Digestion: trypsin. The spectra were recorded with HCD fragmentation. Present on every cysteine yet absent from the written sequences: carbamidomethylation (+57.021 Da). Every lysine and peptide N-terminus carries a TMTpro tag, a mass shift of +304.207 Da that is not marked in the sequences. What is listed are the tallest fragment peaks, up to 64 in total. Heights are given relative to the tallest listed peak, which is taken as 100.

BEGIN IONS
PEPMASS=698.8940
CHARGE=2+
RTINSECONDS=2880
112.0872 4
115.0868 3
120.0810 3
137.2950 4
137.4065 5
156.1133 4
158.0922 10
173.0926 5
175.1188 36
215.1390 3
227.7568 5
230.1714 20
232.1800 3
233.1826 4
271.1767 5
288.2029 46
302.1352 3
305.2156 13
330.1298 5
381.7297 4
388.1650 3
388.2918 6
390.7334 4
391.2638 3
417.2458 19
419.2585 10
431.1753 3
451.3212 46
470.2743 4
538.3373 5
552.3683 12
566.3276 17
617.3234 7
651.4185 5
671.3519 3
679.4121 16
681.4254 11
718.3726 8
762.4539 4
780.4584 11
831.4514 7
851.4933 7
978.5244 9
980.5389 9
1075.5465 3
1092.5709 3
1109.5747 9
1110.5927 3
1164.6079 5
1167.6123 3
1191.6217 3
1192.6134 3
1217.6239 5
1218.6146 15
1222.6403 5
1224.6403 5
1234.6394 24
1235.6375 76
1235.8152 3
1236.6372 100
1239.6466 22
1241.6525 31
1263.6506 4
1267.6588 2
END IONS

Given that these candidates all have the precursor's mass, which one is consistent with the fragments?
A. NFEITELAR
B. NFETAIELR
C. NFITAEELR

Chosen: C (NFITAEELR). Matched b and y fragment ions: 6 for A, 10 for B and 14 for C.

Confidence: very strong, 99%
Fragment ions: 175.1188 [y1], 288.2029 [y2], 417.2458 [y3], 617.3234 [y5], 718.3726 [y6], 831.4514 [y7], 978.5244 [y8], 419.2585 [b1], 566.3276 [b2], 679.4121 [b3], 780.4584 [b4], 851.4933 [b5], 980.5389 [b6], 1109.5747 [b7], 158.0922 [y1-NH3], 271.1767 [y2-NH3], 762.4539 [b4-H2O], 391.2638 [a1], 538.3373 [a2], 651.4185 [a3], 302.1352 [TAE internal], 330.1298 [AEE internal], 431.1753 [TAEE internal], 112.0872 [R-NH3 immonium], 120.0810 [F immonium], 305.2156 [cleaved tag]